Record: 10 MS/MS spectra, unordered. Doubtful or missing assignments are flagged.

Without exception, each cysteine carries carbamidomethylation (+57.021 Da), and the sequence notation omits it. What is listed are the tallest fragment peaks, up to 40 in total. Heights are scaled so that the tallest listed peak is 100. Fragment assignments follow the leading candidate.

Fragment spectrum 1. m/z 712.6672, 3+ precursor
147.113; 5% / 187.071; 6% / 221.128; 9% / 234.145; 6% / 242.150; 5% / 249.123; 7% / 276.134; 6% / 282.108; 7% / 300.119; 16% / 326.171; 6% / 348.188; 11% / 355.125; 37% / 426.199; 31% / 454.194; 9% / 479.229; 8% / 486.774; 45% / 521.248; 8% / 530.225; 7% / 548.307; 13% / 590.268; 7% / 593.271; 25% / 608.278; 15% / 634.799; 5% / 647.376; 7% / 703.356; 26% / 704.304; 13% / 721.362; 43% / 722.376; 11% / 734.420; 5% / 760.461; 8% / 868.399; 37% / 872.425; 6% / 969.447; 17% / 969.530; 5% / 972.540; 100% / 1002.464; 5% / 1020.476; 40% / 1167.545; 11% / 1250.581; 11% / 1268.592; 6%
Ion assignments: 147.11: y(1) +K, 234.15: y(2) +S, 348.19: y(3) +N, 479.23: y(4) +M, 593.27: y(5) +N, 868.40: y(7) +FQ, 969.45: y(8) +T, 521.25: b(4), 608.28: b(5) +S, 721.36: b(6) +L, 1020.48: b(9) +PSD, 1167.55: b(10) +F, 1268.59: b(11) +T, 634.80: b(11)^2, 704.30: y(6)-NH3, 590.27: b(5)-H2O, 703.36: b(6)-H2O, 1002.46: b(9)-H2O, 1250.58: b(11)-H2O, 242.15: a(2), 221.13: int. FT-CO, 249.12: int. FT, 276.13: int. FQ, 282.11: int. PSD-H2O, 300.12: int. PSD
Matches:
1) [Acetyl]-NLNHSLPSDFTFQNMNSK | confident, 99%
Precursor error: +2.6 ppm | Observed mass: 2134.980 Da | Order not shown by the fragments: N1-H4, P7-D9, F12-Q13

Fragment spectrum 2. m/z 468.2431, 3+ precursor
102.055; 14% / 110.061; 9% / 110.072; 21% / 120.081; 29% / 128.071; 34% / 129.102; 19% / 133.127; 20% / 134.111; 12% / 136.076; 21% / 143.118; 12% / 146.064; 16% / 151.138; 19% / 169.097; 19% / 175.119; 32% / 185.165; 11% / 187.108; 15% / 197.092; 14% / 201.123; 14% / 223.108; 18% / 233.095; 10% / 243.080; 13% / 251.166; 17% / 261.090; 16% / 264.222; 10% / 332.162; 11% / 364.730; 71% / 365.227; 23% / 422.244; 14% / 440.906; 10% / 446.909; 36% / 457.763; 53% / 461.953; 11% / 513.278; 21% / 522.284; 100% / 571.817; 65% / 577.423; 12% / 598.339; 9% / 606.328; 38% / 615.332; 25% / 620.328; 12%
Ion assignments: 175.12: y(1) +R, 251.17: y(4)^2 +GLR, 364.73: y(6)^2 +IN, 422.24: y(7)^2 +D, 457.76: y(8)^2 +A, 522.28: y(9)^2 +E, 571.82: y(10)^2 +V, 615.33: y(11)^2 +S, 261.09: b(2) +[Acetyl]-MS, 598.34: y(5)-NH3, 513.28: y(9)-H2O^2, 606.33: y(11)-H2O^2, 243.08: b(2)-H2O, 146.06: a(1), 233.10: a(2), 332.16: a(3), 169.10: int. SV-H2O, 187.11: int. SV, 102.06: immonium E
Matches:
1) [Acetyl]-MSVEADINGLRR | confident, 99%
Precursor error: +2.9 ppm | Observed mass: 1401.707 Da | Order not shown by the fragments: I7-N8, G9-R11

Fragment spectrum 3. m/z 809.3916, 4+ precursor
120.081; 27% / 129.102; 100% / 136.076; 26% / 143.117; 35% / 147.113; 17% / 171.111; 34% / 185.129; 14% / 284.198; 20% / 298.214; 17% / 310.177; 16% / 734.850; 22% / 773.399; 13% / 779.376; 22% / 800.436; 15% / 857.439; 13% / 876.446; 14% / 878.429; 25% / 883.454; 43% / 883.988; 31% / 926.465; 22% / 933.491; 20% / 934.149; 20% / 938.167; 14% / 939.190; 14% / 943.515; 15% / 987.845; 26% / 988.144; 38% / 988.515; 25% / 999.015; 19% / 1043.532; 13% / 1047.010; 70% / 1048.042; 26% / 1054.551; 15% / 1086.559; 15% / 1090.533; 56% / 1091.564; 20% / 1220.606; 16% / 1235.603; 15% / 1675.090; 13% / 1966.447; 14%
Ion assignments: 147.11: y(1) +K, 310.18: y(2) +Y, 883.45: y(15)^2, 1047.01: y(18)^2 +PDD, 1090.53: y(19)^2 +S, 129.10: y(1)-H2O, 1220.61: b(11)-H2O, 120.08: immonium F, 136.08: immonium Y
Matches:
1) SGKYDLDFKSPDDPSRYISPDQLADLYK at M+1 | possible, 60%
Observed mass: 3233.537 Da (M+1 peak)

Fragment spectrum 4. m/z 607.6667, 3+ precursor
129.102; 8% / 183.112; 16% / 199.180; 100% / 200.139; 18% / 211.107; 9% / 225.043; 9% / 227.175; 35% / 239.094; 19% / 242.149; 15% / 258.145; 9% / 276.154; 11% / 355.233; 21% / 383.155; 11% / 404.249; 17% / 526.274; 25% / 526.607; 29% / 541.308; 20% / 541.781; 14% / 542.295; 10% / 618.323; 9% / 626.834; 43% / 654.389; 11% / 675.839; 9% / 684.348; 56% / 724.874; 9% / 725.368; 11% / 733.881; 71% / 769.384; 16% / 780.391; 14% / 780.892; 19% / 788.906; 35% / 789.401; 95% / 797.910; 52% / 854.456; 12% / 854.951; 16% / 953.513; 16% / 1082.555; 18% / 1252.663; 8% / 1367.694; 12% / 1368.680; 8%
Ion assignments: 276.15: y(2) +EK, 404.25: y(3) +K, 541.31: y(4) +H, 654.39: y(5) +L, 953.51: y(8) +NNA, 1082.56: y(9) +E, 541.78: y(9)^2, 1252.66: y(11) +GL, 626.83: y(11)^2, 1367.69: y(12) +D, 684.35: y(12)^2, 733.88: y(13)^2 +V, 797.91: y(14)^2 +Q, 854.46: y(15)^2 +L, 227.18: b(2) +LL, 355.23: b(3) +Q, 129.10: y(1)-H2O, 258.15: y(2)-H2O, 618.32: y(11)-NH3^2, 675.84: y(12)-NH3^2, 724.87: y(13)-H2O^2, 725.37: y(13)-NH3^2, 788.91: y(14)-H2O^2, 789.40: y(14)-NH3^2, 199.18: a(2), 242.15: int. LQ, 854.95: y(15)^2 13C
Matches:
1) LLQVDGLENNALHKEK | confident, 99%
Precursor error: -0.5 ppm | Observed mass: 1819.978 Da | Order not shown by the fragments: G6-L7, N9-A11, E15-K16

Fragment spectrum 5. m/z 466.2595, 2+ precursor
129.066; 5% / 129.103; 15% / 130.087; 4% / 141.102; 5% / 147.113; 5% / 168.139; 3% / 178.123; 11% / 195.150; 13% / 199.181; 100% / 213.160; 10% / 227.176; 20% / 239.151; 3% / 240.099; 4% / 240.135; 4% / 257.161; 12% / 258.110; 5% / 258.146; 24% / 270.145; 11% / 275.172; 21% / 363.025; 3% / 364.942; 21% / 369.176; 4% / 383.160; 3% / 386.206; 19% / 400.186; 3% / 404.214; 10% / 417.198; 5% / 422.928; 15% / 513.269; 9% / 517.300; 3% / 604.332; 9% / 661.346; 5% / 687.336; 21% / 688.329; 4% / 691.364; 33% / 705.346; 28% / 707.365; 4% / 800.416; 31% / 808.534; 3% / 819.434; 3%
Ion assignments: 147.11: y(1) +K, 275.17: y(2) +Q, 404.21: y(3) +E, 517.30: y(4) +I, 604.33: y(5) +S, 691.36: y(6) +S, 129.10: y(1)-H2O, 130.09: y(1)-NH3, 257.16: y(2)-H2O, 258.15: y(2)-NH3, 386.21: y(3)-H2O, 213.16: a(2), 417.20: int. SSIE
Matches:
1) [Acetyl]-VVSSIEQK | confident, 99%
Precursor error: +2.4 ppm | Observed mass: 930.504 Da | Order not shown by the fragments: V1-V2

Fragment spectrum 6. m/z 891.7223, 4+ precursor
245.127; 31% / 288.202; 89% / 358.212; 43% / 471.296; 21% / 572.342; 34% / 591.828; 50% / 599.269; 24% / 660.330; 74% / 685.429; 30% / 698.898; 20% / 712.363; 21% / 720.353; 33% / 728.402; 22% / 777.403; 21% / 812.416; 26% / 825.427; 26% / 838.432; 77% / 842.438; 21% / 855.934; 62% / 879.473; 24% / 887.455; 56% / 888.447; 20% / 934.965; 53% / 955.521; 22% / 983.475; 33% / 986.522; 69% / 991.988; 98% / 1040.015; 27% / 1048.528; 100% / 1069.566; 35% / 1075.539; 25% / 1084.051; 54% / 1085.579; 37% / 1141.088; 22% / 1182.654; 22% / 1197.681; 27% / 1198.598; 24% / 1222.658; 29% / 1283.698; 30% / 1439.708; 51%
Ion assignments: 288.20: y(2) +LR, 660.33: y(6), 887.46: y(8) +NI, 986.52: y(9) +V, 1085.58: y(10) +V, 1222.66: y(11) +H, 1439.71: y(13) +GC, 720.35: y(13)^2, 812.42: y(15)^2 +AI, 855.93: y(16)^2 +S, 934.97: y(18)^2 +SA, 991.99: y(19)^2 +N, 1048.53: y(20)^2 +L, 1084.05: y(21)^2 +A, 572.34: b(5), 685.43: b(6) +I, 1283.70: b(11), 983.48: y(19)-NH3^2, 1040.02: y(20)-NH3^2, 1075.54: y(21)-NH3^2, 245.13: int. PF, 358.21: int. PFI, 471.30: int. PFII
Matches:
1) LTPFIIQENLNLALNSASAIGCHVVNIGAEDLR at M+1 | probable, 90%
Observed mass: 3562.860 Da (M+1 peak) | Order not shown by the fragments: L1-I5, Q7-N11, S16-A17, A19-I20, G21-C22, N26-I27, G28-D31, L32-R33

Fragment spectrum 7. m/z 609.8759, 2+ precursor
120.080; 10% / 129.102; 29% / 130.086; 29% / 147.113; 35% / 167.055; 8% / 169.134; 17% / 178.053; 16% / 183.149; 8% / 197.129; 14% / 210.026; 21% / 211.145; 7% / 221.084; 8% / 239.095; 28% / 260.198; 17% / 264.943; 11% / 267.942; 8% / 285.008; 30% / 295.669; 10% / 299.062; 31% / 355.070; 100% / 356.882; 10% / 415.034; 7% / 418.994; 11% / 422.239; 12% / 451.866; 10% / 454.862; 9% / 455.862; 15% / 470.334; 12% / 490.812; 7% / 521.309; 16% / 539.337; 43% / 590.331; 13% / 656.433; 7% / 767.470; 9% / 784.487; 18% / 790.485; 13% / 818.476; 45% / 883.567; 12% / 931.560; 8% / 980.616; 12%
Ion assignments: 147.11: y(1) +K, 260.20: y(2) +I, 470.33: y(4) +PL, 656.43: y(6) +VS, 784.49: y(7) +Q, 883.57: y(8) +V, 980.62: y(9) +P, 490.81: y(9)^2, 539.34: y(10)^2 +P, 129.10: y(1)-H2O, 130.09: y(1)-NH3, 767.47: y(7)-NH3, 211.15: a(2), 422.24: int. PPVQ, 521.31: int. PPVQV
Matches:
1) [Acetyl]-VPPVQVSPLIK | confident, 99%
Precursor error: -0.9 ppm | Observed mass: 1217.737 Da | Order not shown by the fragments: V6-S7, P8-L9

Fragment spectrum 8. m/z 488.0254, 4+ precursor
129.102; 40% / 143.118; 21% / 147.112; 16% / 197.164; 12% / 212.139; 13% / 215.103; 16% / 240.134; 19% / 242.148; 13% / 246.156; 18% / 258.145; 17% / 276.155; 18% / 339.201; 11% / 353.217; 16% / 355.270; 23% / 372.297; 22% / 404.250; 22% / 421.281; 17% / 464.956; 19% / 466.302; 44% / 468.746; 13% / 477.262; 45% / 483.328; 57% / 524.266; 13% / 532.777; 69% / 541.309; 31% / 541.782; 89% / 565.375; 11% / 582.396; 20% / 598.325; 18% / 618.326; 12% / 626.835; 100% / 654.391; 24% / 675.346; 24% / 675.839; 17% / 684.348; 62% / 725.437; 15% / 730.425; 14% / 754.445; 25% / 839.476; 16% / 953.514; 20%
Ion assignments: 147.11: y(1) +K, 276.16: y(2) +E, 404.25: y(3) +K, 541.31: y(4) +H, 654.39: y(5) +L, 725.44: y(6) +A, 839.48: y(7) +N, 953.51: y(8) +N, 477.26: y(8)^2, 541.78: y(9)^2 +E, 598.33: y(10)^2 +L, 626.84: y(11)^2 +G, 684.35: y(12)^2 +D, 355.27: b(3) +KLL, 483.33: b(4) +Q, 582.40: b(5) +V, 754.45: b(7) +DG, 129.10: y(1)-H2O, 258.15: y(2)-H2O, 468.75: y(8)-NH3^2, 532.78: y(9)-H2O^2, 618.33: y(11)-NH3^2, 675.35: y(12)-H2O^2, 675.84: y(12)-NH3^2, 466.30: b(4)-NH3, 565.38: b(5)-NH3, 215.10: int. VD, 242.15: int. LQ
Matches:
1) KLLQVDGLENNALHKEK | confident, 99%
Precursor error: -0.9 ppm | Observed mass: 1948.072 Da | Order not shown by the fragments: K1-L3

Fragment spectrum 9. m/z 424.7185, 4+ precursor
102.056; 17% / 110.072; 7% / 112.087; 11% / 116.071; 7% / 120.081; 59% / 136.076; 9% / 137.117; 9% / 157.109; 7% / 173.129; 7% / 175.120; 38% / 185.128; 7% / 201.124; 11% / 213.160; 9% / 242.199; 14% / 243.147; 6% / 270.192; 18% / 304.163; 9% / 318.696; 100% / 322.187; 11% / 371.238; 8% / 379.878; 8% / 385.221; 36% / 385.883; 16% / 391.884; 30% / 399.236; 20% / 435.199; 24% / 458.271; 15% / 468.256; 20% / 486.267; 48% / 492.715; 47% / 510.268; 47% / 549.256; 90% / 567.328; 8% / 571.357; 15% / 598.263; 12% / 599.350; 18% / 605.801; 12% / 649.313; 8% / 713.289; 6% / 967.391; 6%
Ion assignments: 175.12: y(1) +R, 304.16: y(2) +E, 435.20: y(3) +M, 598.26: y(4) +Y, 713.29: y(5) +D, 492.72: y(7)^2 +DR, 549.26: y(8)^2 +I, 605.80: y(9)^2 +L, 649.31: y(10)^2 +S, 270.19: b(2) +RI, 399.24: b(3) +E, 486.27: b(4) +S, 599.35: b(5) +L, 157.11: y(1)-H2O, 967.39: y(7)-NH3, 468.26: b(4)-H2O, 242.20: a(2), 371.24: a(3), 458.27: a(4), 571.36: a(5), 173.13: int. SL-CO, 201.12: int. SL, 385.22: int. IDR, 102.06: immonium E, 112.09: immonium R-NH3, 136.08: immonium Y
Matches:
1) RIESLIDRDYMER | confident, 99%
Precursor error: +2.3 ppm | Observed mass: 1694.845 Da | Order not shown by the fragments: R1-I2, D7-R8

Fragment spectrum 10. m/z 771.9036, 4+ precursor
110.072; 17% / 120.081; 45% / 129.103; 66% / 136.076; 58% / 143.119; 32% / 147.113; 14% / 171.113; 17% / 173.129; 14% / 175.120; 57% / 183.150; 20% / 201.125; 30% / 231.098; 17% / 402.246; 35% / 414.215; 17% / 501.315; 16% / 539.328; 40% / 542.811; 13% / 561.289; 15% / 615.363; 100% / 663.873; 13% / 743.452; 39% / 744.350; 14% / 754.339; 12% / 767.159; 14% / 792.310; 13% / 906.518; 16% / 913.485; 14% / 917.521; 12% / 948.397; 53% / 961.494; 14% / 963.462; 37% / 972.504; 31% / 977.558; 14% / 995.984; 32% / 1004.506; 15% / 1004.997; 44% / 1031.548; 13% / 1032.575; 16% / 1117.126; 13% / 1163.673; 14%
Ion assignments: 175.12: y(1) +R, 402.25: y(4) +VGA, 501.32: y(5) +V, 615.36: y(6) +N, 743.45: y(7) +K, 906.52: y(8) +Y, 977.56: y(9) +A, 1163.67: y(11) +SV, 171.11: b(2) +AV, 1004.51: b(18)^2, 995.98: b(18)-NH3^2, 143.12: a(2), 767.16: precursor-H2O^4, 173.13: int. VT-CO, 201.13: int. VT, 231.10: int. TE, 110.07: immonium H, 136.08: immonium Y
Matches:
1) AVTEQGHELSNEERNLLSVAYKNVVGAR at M+1 | possible, 55%
2) AVTEQGHELSNEERN[Deamidated]LLSVAYKNVVGAR | unlikely, 15%
3) AVTEQGHELSN[Deamidated]EERNLLSVAYKNVVGAR | unlikely, 10%
4) AVTEQ[Deamidated]GHELSNEERNLLSVAYKNVVGAR | unlikely, 5%
Observed mass: 3083.585 Da (M+1 peak)

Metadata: Sampled organism(s): Homo sapiens. The digesting enzyme was trypsin. The technique used to fragment the peptides was HCD.